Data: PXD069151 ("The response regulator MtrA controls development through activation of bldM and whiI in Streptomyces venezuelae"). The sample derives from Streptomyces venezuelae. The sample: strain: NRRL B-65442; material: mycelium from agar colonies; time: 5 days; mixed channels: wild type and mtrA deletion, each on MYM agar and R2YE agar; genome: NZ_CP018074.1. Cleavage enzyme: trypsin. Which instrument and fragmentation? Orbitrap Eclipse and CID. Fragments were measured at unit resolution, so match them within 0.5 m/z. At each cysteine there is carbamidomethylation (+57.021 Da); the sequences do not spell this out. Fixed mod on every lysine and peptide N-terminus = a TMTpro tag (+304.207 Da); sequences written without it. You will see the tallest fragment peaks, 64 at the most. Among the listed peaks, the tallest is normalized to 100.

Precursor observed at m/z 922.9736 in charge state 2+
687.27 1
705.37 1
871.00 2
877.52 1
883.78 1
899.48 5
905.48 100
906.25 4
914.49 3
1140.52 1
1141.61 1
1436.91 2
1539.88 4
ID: STPDQTIVHTGDNR
Match probability: 60%
Precursor neutral mass: 1843.933 Da
Peak assignments:
* 1539.88 = b12-NH3
* 705.37 = b4
* 687.27 = b4-H2O